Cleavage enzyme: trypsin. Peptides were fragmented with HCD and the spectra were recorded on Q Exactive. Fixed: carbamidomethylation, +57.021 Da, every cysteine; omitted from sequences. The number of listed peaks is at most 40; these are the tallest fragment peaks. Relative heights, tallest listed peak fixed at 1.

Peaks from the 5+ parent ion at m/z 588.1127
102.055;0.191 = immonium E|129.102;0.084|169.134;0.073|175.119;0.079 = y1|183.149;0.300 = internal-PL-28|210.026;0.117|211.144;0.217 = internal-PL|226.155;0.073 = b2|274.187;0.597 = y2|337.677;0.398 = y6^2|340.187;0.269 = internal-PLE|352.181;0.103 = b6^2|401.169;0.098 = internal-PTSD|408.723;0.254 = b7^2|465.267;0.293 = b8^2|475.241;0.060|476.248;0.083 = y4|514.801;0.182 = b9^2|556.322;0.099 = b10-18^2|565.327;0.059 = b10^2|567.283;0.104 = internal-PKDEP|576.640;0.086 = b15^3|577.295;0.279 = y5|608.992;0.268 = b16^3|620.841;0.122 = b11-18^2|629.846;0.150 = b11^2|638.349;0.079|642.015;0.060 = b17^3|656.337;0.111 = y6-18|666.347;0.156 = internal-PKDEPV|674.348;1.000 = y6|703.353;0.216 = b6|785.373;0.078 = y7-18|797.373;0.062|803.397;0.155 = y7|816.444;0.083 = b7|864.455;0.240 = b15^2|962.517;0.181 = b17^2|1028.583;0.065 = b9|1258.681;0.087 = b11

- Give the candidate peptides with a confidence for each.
  KPQPDHILVTEPKDEPVPLEPTSDVR
Match probability: 0.99

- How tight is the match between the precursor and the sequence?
  Expected m/z 588.1131; deviation -0.7 ppm.

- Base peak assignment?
  The signal at m/z 674.348 corresponds to y6, namely the last 6 residues (PTSDVR), charge 1+.

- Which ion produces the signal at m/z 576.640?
  The identity of the m/z 576.640 peak is b15^3: the first 15 residues (KPQPDHILVTEPKDE), charge 3+.